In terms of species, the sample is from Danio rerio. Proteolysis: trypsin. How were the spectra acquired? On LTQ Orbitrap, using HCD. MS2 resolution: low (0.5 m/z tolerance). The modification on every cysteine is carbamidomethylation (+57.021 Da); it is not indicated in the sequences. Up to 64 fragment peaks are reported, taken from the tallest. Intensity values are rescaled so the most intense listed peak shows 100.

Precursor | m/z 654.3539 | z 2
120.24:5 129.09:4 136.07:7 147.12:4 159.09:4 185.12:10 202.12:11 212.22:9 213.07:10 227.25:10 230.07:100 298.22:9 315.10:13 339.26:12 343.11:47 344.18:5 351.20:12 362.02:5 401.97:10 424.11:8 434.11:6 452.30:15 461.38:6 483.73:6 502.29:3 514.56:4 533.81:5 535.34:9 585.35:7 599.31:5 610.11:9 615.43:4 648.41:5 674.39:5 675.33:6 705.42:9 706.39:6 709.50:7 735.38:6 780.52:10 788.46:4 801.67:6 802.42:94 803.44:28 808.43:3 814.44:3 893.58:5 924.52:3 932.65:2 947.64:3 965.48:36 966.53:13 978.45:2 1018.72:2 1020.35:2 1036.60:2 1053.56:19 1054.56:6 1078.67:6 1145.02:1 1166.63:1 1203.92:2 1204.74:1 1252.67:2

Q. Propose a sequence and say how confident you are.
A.
* DNIYPGIAIFGK	0.99

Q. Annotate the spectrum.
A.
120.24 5 ?
129.09 4 y(1)-H2O
136.07 7 immonium Y
147.12 4 y(1)
159.09 4 ?
185.12 10 ?
202.12 11 a(2)
212.22 9 ?
213.07 10 b(2)-NH3
227.25 10 ?
230.07 100 b(2)
298.22 9 ?
315.10 13 a(3)
339.26 12 ?
343.11 47 b(3)
344.18 5 ?
351.20 12 y(3)
362.02 5 ?
401.97 10 y(8)++
424.11 8 ?
434.11 6 ?
452.30 15 ?
461.38 6 ?
483.73 6 ?
502.29 3 ?
514.56 4 ?
533.81 5 ?
535.34 9 y(5)
585.35 7 b(5)-H2O
599.31 5 ?
610.11 9 ?
615.43 4 ?
648.41 5 y(6)
674.39 5 ?
675.33 6 ?
705.42 9 y(7)
706.39 6 ?
709.50 7 ?
735.38 6 ?
780.52 10 ?
788.46 4 ?
801.67 6 ?
802.42 94 y(8)
803.44 28 y(8) 13C
808.43 3 ?
814.44 3 ?
893.58 5 ?
924.52 3 ?
932.65 2 ?
947.64 3 ?
965.48 36 y(9)
966.53 13 y(9) 13C
978.45 2 ?
1018.72 2 ?
1020.35 2 ?
1036.60 2 ?
1053.56 19 ?
1054.56 6 ?
1078.67 6 y(10)
1145.02 1 ?
1166.63 1 ?
1203.92 2 ?
1204.74 1 ?
1252.67 2 ?

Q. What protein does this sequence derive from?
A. Solute carrier family 12 member 2 (slc12a2, A0A0G2KTI4), residues 557 to 568.

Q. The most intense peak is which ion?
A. At m/z 230.07: b(2), corresponding to the first 2 residues (DN), charge 1+.

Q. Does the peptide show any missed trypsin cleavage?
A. Count: 0.

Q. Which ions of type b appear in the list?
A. b2 and b3.